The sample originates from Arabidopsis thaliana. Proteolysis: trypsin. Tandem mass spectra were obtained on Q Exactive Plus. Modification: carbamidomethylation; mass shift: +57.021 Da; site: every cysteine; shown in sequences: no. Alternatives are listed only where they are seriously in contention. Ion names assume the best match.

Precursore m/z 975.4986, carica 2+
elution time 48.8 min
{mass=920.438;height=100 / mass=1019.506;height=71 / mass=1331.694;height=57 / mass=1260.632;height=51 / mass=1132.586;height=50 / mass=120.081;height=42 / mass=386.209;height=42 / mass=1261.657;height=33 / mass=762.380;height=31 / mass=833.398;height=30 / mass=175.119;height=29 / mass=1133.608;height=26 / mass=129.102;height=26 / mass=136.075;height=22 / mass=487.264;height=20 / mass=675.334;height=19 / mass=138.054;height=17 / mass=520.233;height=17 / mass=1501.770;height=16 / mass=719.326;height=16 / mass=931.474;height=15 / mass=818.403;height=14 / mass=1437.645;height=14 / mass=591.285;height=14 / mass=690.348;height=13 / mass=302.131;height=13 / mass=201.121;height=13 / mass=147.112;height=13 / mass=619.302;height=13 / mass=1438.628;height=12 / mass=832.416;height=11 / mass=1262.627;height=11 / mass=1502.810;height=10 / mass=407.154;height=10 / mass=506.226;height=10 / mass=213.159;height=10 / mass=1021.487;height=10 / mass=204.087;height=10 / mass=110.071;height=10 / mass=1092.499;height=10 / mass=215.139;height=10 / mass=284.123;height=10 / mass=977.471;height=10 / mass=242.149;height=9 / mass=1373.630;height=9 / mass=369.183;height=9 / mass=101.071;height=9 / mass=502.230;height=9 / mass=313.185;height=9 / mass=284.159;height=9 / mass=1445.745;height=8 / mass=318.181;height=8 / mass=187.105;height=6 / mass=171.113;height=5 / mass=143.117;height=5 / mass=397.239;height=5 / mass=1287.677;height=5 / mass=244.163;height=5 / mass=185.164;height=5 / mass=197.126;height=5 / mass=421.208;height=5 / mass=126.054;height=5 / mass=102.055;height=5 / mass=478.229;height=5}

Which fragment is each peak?
* 175.119 = y1 +R
* 386.209 = y3 +PN
* 487.264 = y4 +T
* 675.334 = y6 +ST
* 762.380 = y7 +S
* 833.398 = y8 +A
* 920.438 = y9 +S
* 1019.506 = y10 +V
* 1132.586 = y11 +L
* 1260.632 = y12 +Q
* 1331.694 = y13 +A
* 1501.770 = y15 +GL
* 187.105 = b2 +VS
* 302.131 = b3 +D
* 506.226 = b5 +FG
* 619.302 = b6 +L
* 690.348 = b7 +A
* 818.403 = b8 +Q
* 931.474 = b9 +L
* 369.183 = y3-NH3
* 284.123 = b3-H2O
* 1445.745 = b15-H2O
* 478.229 = a5
* 143.117 = internal GL-CO
* 171.113 = internal GL
* 185.164 = internal LV-CO
* 213.159 = internal LV
* 242.149 = internal QL
* 313.185 = internal LAQ
* 318.181 = internal FGL
* 407.154 = internal SDFG
* 101.071 = Q immonium
* 120.081 = F immonium

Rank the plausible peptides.
VSDFGLAQLVSASSTTPNR (0.99)

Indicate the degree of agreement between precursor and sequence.
That is an error of -1.4 ppm, since the calculated m/z is 975.5000.